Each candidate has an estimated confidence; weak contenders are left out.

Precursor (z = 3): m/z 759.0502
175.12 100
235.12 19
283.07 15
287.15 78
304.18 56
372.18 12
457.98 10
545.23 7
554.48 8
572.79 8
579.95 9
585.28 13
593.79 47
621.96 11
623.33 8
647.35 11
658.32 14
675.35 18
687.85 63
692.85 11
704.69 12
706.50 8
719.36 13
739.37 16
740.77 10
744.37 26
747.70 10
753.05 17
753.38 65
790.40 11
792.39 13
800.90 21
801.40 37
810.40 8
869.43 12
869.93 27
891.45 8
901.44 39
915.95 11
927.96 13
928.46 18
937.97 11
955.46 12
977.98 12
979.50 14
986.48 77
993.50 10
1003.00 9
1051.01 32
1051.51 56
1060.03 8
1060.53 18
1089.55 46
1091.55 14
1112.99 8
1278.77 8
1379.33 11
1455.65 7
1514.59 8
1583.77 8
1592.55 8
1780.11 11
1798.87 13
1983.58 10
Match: FRPHHPEERPTTAAGTSLDR - secure
Formula: C97H151N33O31 | Theoretical neutral mass: 2274.1254 Da | Mass error: +1.5 ppm | Explained intensity: 73% | Source protein: Glypican-4 (GPC4, O75487) | Species: Homo sapiens
Ion assignments: 175.12 (y1), 719.36 (y7), 790.40 (y8), 891.45 (y9), 1089.55 (y11), 623.33 (y12++), 687.85 (y13++), 800.90 (y15++), 869.43 (y16++), 937.97 (y17++), 986.48 (y18++), 304.18 (b2), 675.35 (b5), 901.44 (b7), 593.79 (b9++), 692.85 (b11++), 993.50 (b18++), 1051.01 (b19++), 1583.77 (y15-NH3), 792.39 (y15-NH3++), 977.98 (y18-NH3++), 287.15 (b2-NH3), 658.32 (b5-NH3), 585.28 (b9-NH3++), 927.96 (b17-H2O++), 928.46 (b17-NH3++), 647.35 (a5), 753.05 (parent-H2O+++), 753.38 (parent-NH3+++), 235.12 (internal PH), 372.18 (internal PHH), 801.40 (y15++ isotope), 1051.51 (b19++ isotope)

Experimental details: Taxon: Homo sapiens. Experimental condition: clinical group: histologically normal; time: fetal; material: heart; extract: basic reversed-phase peptide fractionation; method: basic reversed-phase fractionation, LTQ Orbitrap Elite; fraction: 29. Protease for the digest: trypsin. Ions fragmented via HCD.